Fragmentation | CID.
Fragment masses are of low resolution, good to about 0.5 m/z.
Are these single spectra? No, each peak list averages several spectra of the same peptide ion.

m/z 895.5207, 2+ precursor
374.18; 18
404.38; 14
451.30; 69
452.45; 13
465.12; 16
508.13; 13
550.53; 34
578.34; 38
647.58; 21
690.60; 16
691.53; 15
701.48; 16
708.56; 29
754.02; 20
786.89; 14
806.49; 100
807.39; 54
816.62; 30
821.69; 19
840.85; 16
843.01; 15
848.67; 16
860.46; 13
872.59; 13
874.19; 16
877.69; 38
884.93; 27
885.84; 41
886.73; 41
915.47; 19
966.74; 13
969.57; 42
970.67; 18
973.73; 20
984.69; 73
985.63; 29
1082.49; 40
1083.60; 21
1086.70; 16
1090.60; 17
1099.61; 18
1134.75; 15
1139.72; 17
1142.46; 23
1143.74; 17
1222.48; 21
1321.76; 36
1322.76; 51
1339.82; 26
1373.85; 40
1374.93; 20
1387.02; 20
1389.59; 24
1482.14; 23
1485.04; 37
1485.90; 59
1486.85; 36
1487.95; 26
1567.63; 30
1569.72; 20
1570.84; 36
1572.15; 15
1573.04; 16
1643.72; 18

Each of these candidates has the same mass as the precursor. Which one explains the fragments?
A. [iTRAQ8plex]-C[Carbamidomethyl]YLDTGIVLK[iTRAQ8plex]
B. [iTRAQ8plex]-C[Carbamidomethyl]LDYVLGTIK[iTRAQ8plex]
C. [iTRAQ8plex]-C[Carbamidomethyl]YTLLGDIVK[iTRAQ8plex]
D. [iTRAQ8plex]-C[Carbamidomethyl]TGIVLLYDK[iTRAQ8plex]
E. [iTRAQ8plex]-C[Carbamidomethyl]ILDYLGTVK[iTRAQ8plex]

E fits best.

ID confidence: almost certain
Fragment assignments:
451.30  y1
452.45  y1 M+1
550.53  y2 or y7 2+
578.34  b2
690.60  y4-H2O
708.56  y4
806.49  b4
807.39  b4 M+1
821.69  y5
886.73  precursor-H2O 2+
966.74  y6-H2O
969.57  b5
970.67  b5 M+1
984.69  y6
985.63  y6 M+1
1099.61  y7
1139.72  b7
1321.76  b9-H2O
1339.82  b9